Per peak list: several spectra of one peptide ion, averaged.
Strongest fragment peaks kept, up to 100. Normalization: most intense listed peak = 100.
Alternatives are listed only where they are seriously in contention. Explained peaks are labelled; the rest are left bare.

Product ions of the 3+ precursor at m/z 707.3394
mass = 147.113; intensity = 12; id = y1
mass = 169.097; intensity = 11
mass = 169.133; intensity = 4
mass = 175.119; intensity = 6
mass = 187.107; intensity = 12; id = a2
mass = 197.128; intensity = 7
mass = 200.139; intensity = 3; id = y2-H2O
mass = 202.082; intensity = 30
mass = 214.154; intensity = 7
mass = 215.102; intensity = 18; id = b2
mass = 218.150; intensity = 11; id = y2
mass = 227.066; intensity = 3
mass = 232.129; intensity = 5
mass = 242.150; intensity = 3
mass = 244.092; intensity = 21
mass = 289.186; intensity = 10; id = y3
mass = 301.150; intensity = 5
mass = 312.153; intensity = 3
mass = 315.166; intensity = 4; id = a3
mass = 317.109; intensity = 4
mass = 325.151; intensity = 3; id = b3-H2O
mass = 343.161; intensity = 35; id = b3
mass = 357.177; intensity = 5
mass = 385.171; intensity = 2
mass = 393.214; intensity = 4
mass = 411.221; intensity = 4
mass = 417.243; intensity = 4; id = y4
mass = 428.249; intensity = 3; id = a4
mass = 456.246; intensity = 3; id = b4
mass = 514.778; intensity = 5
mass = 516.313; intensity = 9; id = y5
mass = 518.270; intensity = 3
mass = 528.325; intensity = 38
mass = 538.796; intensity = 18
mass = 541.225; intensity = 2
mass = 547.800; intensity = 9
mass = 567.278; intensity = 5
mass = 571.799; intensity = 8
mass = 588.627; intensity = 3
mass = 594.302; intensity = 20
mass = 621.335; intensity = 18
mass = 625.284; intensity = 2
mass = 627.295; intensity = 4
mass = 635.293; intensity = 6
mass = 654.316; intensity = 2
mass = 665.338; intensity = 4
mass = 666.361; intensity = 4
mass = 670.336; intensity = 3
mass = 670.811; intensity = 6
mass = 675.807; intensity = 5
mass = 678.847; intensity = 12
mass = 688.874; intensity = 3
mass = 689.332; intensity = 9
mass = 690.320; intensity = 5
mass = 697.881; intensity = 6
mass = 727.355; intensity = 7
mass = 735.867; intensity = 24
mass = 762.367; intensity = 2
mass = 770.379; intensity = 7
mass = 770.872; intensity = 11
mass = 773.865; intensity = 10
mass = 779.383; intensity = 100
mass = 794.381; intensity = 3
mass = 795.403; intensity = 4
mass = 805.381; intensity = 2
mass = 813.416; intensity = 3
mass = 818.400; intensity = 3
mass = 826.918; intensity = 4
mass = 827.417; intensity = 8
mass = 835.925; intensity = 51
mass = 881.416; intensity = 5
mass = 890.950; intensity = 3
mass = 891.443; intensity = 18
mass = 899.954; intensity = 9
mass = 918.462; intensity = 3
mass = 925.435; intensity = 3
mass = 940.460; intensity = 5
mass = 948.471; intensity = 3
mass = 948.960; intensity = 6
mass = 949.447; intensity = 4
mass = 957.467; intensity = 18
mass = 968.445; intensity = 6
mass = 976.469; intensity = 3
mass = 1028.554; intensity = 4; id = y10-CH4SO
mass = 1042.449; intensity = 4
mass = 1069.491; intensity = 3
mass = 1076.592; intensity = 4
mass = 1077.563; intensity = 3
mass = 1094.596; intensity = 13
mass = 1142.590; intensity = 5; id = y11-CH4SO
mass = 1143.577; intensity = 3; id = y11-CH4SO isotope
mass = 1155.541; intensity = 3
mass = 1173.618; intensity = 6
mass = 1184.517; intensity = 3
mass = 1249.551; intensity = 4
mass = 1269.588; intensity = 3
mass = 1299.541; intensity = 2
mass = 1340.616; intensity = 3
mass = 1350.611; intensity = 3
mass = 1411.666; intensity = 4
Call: VDQLS[Carbamyl]NDVNAM[Oxidation]RSDVQAAK
Confidence: high
Modified residues: carbamylation on S5 and oxidation on M11; Calculated mass: 2118.9964 Da; Backbone bonds with an ion: 8 of 18; Source protein: Major outer membrane lipoprotein Lpp (lpp, P69776); Protein positions: 41-59; Protein's organism: Escherichia coli; Residues whose order the peaks leave open: V1-D2, S5-D14

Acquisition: The sample was prepared from Escherichia coli. Spectra were acquired by HCD fragmentation.